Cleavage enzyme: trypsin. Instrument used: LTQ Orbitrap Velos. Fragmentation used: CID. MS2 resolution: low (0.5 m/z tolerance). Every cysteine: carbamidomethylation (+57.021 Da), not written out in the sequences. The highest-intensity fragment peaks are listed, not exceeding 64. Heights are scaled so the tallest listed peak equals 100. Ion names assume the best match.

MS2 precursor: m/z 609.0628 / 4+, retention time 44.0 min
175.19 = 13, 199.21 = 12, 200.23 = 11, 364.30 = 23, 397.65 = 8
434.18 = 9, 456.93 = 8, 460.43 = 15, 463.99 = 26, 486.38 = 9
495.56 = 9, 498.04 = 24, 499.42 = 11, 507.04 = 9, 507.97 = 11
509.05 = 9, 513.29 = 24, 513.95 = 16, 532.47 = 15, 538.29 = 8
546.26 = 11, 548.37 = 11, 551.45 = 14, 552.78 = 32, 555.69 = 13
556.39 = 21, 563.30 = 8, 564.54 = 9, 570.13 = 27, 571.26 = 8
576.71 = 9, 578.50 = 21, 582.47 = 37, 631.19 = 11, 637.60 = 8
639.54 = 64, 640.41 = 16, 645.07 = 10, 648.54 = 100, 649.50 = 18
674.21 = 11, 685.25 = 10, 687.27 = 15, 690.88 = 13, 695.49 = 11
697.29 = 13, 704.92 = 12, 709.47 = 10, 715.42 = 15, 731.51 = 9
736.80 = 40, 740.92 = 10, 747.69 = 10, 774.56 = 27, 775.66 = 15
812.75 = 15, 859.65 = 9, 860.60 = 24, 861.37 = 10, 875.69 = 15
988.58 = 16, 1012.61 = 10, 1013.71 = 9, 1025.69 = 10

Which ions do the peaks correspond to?
175.19 is y1+ +R | 460.43 is y4+ +VAD | 774.56 is y7+ +SVQ | 875.69 is y8+ +T | 1012.61 is y9+ +H | 507.04 is y9++ | 648.54 is y11++ +PW | 704.92 is y12++ +I | 736.80 is y19+++ | 364.30 is b3+ +LLH | 463.99 is b8++ | 1025.69 is b9+ +V | 570.13 is b10++ +I | 639.54 is y11-H2O++ | 199.21 is a2+ | 775.66 is y7+ isotope

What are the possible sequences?
LLHGM[Oxidation]KDDVIPWHTSVQVADR (prob. 99%)